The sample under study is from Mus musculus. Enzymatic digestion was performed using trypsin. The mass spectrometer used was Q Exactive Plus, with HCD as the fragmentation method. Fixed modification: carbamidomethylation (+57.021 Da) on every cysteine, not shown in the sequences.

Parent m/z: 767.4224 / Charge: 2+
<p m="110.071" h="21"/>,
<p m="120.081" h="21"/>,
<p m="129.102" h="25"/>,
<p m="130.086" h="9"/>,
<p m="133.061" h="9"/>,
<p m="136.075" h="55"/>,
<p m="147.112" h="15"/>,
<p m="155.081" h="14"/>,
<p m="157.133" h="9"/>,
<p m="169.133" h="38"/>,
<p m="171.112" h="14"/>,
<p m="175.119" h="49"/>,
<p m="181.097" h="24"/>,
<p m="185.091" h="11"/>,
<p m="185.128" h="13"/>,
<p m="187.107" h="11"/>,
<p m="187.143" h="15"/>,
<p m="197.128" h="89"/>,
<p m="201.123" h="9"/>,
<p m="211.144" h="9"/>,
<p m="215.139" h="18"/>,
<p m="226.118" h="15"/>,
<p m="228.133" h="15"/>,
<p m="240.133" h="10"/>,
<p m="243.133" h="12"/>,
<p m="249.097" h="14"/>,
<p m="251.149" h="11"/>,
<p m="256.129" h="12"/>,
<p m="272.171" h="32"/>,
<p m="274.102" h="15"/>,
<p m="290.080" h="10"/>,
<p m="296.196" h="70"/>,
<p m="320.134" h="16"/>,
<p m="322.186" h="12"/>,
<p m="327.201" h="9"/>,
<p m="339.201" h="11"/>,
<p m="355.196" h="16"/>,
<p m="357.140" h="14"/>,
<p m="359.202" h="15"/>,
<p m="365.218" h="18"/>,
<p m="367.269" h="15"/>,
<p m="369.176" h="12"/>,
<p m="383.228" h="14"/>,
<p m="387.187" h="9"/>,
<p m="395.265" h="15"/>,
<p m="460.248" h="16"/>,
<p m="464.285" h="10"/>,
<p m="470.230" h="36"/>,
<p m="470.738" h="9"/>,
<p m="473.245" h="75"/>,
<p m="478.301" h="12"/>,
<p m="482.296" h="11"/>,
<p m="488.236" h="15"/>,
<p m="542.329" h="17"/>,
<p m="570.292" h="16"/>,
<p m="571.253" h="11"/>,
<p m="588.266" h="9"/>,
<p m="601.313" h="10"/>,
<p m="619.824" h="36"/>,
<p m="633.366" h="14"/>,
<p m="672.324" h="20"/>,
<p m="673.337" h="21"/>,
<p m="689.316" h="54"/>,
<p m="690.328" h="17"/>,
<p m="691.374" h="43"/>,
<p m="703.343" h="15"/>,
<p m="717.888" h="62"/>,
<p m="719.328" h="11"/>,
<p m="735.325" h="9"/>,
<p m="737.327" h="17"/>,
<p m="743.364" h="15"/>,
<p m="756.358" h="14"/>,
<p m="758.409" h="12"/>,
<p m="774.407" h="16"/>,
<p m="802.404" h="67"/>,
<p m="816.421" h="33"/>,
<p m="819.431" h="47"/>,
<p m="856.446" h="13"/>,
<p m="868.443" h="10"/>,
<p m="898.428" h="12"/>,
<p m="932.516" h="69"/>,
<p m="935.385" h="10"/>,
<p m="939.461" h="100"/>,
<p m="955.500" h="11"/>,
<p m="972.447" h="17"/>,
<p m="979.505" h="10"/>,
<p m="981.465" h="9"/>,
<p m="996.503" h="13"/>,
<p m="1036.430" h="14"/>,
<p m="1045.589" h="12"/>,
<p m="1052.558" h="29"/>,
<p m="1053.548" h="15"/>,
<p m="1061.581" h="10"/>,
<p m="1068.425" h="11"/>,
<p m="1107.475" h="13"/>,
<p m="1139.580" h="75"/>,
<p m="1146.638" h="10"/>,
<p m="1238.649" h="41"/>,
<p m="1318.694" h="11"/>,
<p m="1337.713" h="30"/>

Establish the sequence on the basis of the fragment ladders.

The precursor's neutral mass is 1532.830 Da, given m/z 767.4224 and charge 2+.

Reading from the C-terminal end, the y series starts at water plus a proton (19.018):
y1 175.119: +156.101 = R
y3 359.202: +184.083 = a gap that fits P + S (order open)
y4 473.245: +114.043 = N
y5 588.266: +115.021 = D
y6 689.316: +101.050 = T
y7 802.404: +113.088 = L/I
y8 939.461: +137.057 = H
y9 1052.558: +113.097 = L/I
y10 1139.580: +87.022 = S
y11 1238.649: +99.069 = V
y12 1337.713: +99.064 = V
How far from the last y ion to MH+? 196.12 = a gap that fits P + V (order open)

b series, N-terminal residue first, counted from a proton (1.007):
b2 197.128: +196.121 = a gap that fits P + V (order open)
b3 296.196: +99.068 = V
b4 395.265: +99.069 = V
b5 482.296: +87.031 = S
b? 1061.581: +579.285 = a gap, not read here

Result: <gap 196.121>VVSLHLTDN<gap 184.083>R, incomplete where a mass is shown. Leu and Ile weigh the same, so both are written L.

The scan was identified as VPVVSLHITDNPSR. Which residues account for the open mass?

VP weighs 196.121, for the gap of 196.121.
PS weighs 184.085, for the gap of 184.083.
Whole peptide: calculated 1532.831 Da, measured 1532.830.

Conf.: 99%
Peak annotations:
imm H: 110.07
a2: 169.13
y1: 175.12
int(PS): 185.09
int(VS): 187.11
int(IT-CO): 187.14
b2: 197.13
int(SL): 201.12
int(IT): 215.14
int(LH): 251.15
b3: 296.20
y3: 359.20
a4: 367.27
int(PVVS): 383.23
b4: 395.27
b5-H2O: 464.29
y8 2+: 470.23
y4: 473.25
b5: 482.30
y10 2+: 570.29
y5-NH3: 571.25
y5: 588.27
y11 2+: 619.82
int(PVVSLH): 633.37
y6: 689.32
y13 2+: 717.89
prec-H2O 2+: 758.41
y7: 802.40
y8: 939.46
y9: 1052.56
b10: 1061.58
y10: 1139.58
y11: 1238.65
y12: 1337.71